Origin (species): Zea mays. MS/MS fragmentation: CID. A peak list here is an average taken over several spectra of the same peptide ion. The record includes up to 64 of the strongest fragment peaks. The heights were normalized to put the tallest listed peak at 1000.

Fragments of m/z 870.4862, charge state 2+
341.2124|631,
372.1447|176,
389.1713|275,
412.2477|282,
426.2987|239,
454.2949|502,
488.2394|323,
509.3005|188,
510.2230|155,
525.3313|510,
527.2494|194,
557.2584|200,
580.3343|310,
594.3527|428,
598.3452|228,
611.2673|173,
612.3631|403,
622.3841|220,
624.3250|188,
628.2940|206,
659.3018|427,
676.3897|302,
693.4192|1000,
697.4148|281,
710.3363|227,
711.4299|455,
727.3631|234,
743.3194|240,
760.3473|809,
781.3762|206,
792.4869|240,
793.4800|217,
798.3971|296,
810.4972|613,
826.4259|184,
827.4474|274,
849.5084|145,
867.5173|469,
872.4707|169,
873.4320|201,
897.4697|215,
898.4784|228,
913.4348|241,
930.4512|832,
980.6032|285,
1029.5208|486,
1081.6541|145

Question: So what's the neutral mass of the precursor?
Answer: 1738.958 Da, the result of (m/z minus 1.00728) times 2.

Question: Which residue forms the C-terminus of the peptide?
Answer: That is asparagine (N).

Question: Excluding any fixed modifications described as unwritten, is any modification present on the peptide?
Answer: No, none to report.

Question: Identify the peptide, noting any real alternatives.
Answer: IINIASVVGLTGNVGQAN (0.99)

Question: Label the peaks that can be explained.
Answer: 341.2124 [b3]; 372.1447 [y4-NH3]; 389.1713 [y4]; 412.2477 [INIA internal]; 426.2987 [a4]; 454.2949 [b4]; 488.2394 [y5]; 525.3313 [b5]; 594.3527 [b6-H2O]; 612.3631 [b6]; 659.3018 [y7]; 693.4192 [b7-H2O]; 711.4299 [b7]; 743.3194 [y8-NH3]; 760.3473 [y8]; 792.4869 [b8-H2O]; 793.4800 [b8-H2O isotope]; 810.4972 [b8]; 849.5084 [b9-H2O]; 867.5173 [b9]; 873.4320 [y9]; 930.4512 [y10]; 980.6032 [b10]; 1029.5208 [y11]; 1081.6541 [b11]